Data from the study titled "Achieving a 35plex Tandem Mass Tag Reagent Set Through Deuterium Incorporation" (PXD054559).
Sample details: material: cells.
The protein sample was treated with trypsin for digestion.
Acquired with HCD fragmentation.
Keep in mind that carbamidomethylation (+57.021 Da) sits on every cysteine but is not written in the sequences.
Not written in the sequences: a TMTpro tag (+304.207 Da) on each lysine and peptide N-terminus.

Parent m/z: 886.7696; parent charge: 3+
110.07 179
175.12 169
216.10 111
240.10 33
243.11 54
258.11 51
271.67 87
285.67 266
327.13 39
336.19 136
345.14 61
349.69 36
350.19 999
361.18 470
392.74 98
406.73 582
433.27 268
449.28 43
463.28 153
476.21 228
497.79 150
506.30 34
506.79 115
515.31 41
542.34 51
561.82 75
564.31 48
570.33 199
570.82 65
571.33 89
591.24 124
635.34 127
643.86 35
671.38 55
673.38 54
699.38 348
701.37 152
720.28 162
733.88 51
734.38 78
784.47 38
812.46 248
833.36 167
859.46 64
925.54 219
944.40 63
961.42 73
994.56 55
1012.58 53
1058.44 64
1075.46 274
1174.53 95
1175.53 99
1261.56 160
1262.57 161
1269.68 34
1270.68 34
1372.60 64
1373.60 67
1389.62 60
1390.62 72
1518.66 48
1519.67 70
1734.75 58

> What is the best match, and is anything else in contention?
QHELLSQEQSVNQLEDDGER
Chance of being right: 99%

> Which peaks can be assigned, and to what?
y1: 175.12
y3: 361.18
y4: 476.21
y5: 591.24
y6: 720.28
y7: 833.36
y8: 961.42
y9: 1075.46
y10: 1174.53
y11: 1261.56
y12: 1389.62
y13: 1518.66
b1: 433.27
b2: 570.33
b2++: 285.67
b3: 699.38
b3++: 350.19
b4: 812.46
b4++: 406.73
b5: 925.54
b5++: 463.28
b6: 1012.58
b6++: 506.79
b7++: 570.82
b8: 1269.68
b8++: 635.34
y8-NH3: 944.40
y9-NH3: 1058.44
y12-NH3: 1372.60
b6-H2O: 994.56
b6-H2O++: 497.79
b7-H2O++: 561.82
b10-H2O++: 733.88
b10-NH3++: 734.38
a2: 542.34
a3: 671.38
a4: 784.47
SQ internal: 216.10
QE-H2O internal: 240.10
NQ internal: 243.11
QE internal: 258.11
SQE-H2O internal: 327.13
SQE internal: 345.14
Imm-H: 110.07
y10 isotope: 1175.53
y11 isotope: 1262.57
b8 isotope: 1270.68
y12-NH3 isotope: 1373.60
y12 isotope: 1390.62
y13 isotope: 1519.67

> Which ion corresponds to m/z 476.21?
m/z 476.21 is identified as y4, representing the last 4 residues (DGER), charge 1+.

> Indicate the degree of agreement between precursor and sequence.
With a calculated m/z of 886.7691, the error comes to +0.6 ppm.